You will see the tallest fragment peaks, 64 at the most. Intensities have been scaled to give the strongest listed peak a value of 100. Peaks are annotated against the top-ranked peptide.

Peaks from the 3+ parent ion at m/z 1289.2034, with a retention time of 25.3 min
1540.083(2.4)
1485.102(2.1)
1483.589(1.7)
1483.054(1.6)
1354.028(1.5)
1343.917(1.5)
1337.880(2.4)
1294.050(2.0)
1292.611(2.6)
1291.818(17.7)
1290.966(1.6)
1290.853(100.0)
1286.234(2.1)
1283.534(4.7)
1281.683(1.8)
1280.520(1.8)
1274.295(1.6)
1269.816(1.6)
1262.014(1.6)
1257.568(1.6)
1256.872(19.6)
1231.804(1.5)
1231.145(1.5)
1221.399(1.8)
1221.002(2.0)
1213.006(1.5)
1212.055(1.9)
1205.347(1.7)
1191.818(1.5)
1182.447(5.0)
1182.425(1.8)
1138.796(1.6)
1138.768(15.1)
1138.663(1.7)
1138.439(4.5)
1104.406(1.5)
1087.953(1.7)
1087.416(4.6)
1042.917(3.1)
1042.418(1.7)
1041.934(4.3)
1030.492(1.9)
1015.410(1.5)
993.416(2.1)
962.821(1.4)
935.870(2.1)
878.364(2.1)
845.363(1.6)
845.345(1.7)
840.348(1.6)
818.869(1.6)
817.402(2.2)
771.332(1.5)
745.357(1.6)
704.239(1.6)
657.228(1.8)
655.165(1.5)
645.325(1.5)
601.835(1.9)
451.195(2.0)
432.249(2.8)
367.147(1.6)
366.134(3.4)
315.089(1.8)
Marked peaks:
y4	432.249
y9	1030.492
y15^2	878.364
y16^2 +D	935.870
y17^2 +D	993.416
y18^2 +P	1041.934
b7	771.332
b22^2	1213.006
b24^2 +S[Phospho]D	1354.028
b26^2 +EE	1483.054
y11-NH3	1257.568
b15-H2O^2	818.869
parent-NH3^3	1283.534
Assignment: NEGNLENEGKPEDEVEPDDEGKS[Phospho]DEEEKPDVEGK (prob. 0.90)
PTMs: phosphorylation on S23; Calculated mass: 3864.5858 Da; Mass error: +0.7 ppm; Explained intensity: 11%; Bonds covered: 10 of 33; Source protein: Transcription elongation factor A protein-like 3 (TCEAL3, Q969E4); Residues: 8-41

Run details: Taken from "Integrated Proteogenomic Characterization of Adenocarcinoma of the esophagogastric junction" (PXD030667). The sample originates from Homo sapiens. The peptides come from proteins digested with trypsin. Instrument used: autoflex.